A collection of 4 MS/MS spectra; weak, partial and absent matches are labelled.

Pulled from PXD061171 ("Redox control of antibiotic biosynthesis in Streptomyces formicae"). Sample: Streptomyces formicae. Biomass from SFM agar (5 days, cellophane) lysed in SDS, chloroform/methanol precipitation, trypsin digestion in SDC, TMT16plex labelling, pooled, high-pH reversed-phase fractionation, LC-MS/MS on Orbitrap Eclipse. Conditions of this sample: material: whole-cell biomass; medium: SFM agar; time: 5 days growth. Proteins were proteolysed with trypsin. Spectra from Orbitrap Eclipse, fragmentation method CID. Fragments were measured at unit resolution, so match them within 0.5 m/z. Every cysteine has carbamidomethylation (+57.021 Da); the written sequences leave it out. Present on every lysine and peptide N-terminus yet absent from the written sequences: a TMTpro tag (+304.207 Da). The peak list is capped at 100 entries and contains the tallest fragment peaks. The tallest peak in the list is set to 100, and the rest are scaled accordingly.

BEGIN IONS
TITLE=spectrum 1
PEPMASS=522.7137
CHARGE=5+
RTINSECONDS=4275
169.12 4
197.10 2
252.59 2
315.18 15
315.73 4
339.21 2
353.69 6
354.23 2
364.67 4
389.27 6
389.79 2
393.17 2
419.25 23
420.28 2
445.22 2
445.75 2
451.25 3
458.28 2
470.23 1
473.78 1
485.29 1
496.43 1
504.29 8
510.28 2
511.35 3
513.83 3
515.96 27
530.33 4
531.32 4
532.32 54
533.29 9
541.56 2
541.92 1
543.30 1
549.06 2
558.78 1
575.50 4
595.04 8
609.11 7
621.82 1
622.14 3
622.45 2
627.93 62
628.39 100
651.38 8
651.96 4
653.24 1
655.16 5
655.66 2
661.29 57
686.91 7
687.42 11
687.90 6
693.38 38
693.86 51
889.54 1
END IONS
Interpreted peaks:
* 315.18 = b3(2+)
* 419.25 = b1
* 420.28 = b1 iso1
* 451.25 = y1
* 530.33 = y8(2+)
* 532.32 = b2
* 533.29 = b2 iso1
* 595.04 = y9(2+)
* 628.39 = y16(3+)
* 651.38 = y10(2+)
* 661.29 = y17(3+)
* 686.91 = y11(2+)
* 693.38 = y5
Assignment: NIPVGTTLHAIELRPGGGAK, uncertain; NIPVGTTIHAIELRPGGGAK, uncertain
I/L variants: identical fragment masses.

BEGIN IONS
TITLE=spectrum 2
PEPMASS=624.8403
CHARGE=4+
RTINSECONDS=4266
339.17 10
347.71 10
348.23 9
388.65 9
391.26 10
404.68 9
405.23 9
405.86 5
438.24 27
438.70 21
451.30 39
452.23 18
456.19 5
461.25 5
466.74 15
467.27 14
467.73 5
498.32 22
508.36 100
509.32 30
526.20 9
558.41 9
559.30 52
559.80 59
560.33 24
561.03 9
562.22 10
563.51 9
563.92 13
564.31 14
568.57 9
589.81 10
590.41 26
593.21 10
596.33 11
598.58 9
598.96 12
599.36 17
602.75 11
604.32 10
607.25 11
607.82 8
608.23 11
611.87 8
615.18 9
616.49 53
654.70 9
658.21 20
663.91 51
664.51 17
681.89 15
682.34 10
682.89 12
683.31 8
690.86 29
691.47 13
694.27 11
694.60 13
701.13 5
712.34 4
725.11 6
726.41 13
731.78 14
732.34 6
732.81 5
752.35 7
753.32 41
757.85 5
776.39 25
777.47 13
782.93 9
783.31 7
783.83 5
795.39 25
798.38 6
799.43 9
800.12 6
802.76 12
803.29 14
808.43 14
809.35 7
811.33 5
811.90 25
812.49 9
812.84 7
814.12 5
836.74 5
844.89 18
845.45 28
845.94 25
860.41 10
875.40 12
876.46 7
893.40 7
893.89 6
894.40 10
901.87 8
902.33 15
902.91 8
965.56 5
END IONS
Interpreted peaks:
* 451.30 = y1
* 461.25 = y5(2+)
* 508.36 = y2
* 509.32 = y2 iso1
* 559.80 = b9(2+)
* 590.41 = b3
* 694.60 = y3
* 776.39 = b5
* 777.47 = b5 iso1
* 782.93 = y11(2+)
* 808.43 = y4
* 809.35 = y4 iso1
* 811.33 = y12(2+)
* 875.40 = b6
* 876.46 = b6 iso1
Assignment: ATIGEVGNAEQSNINWGK, secure
Bonds covered: 10 of 17

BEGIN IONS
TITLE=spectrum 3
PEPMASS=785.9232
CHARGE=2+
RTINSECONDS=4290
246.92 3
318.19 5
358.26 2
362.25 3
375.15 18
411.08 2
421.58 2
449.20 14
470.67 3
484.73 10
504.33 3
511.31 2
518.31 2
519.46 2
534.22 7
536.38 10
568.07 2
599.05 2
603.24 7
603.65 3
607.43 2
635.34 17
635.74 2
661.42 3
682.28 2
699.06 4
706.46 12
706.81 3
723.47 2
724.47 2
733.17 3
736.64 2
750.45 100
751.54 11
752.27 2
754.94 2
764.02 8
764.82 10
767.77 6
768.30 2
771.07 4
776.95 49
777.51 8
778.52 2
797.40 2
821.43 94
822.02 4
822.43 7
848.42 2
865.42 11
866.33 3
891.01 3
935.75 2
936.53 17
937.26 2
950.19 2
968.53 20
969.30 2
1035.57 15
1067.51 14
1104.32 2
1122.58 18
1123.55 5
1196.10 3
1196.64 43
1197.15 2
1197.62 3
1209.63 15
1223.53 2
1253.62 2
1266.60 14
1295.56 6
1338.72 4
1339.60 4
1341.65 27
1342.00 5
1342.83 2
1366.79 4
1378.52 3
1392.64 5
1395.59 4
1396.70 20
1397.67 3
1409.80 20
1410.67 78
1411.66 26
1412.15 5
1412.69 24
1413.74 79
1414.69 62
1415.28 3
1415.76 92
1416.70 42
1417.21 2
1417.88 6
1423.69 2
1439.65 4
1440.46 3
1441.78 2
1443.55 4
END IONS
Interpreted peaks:
* 358.26 = y3-NH3
* 362.25 = b1
* 375.15 = y3
* 449.20 = b2
* 504.33 = y4
* 536.38 = b3
* 603.24 = y5
* 607.43 = a4
* 635.34 = b4
* 706.46 = b5
* 750.45 = y6
* 751.54 = y6 iso1
* 776.95 = p-H2O(2+)
* 821.43 = b6
* 865.42 = y7
* 866.33 = y7 iso1
* 936.53 = y8
* 968.53 = b7
* 1035.57 = y9
* 1067.51 = b8
* 1122.58 = y10
* 1123.55 = y10 iso1
* 1196.64 = b9
* 1209.63 = y11
* 1295.56 = b10
* 1396.70 = b11
* 1397.67 = b11 iso1
Assignment: GSSVADFVEVTR, secure
Bonds covered: 11 of 11

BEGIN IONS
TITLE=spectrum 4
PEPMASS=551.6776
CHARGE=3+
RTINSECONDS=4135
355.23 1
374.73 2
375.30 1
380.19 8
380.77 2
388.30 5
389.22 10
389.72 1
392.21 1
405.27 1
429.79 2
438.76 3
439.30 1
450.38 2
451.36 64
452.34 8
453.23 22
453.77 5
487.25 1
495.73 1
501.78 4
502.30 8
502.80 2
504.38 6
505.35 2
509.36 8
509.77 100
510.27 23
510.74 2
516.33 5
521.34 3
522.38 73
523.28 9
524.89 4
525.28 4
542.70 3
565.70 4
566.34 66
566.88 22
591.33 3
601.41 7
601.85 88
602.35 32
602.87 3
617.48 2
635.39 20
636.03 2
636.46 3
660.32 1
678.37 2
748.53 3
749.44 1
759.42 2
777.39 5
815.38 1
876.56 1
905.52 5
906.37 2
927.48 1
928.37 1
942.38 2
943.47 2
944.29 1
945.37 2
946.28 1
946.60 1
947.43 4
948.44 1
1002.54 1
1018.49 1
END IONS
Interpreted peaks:
* 380.19 = b6-H2O(2+)
* 389.22 = b6(2+)
* 438.76 = y5(2+)
* 451.36 = y1
* 452.34 = y1 iso1
* 453.23 = b7(2+)
* 502.30 = b3-H2O
* 504.38 = y2-H2O
* 505.35 = y2-H2O iso1
* 509.77 = b8(2+)
* 522.38 = y2
* 523.28 = y2 iso1
* 566.34 = b9(2+)
* 591.33 = b4
* 601.85 = b10(2+)
* 617.48 = y3-H2O
* 635.39 = y3
* 748.53 = y4
* 749.44 = y4 iso1
* 759.42 = b6-H2O
* 777.39 = b6
* 905.52 = b7
* 906.37 = b7 iso1
Assignment: SAGASVQLLAK, secure
Bonds covered: 6 of 10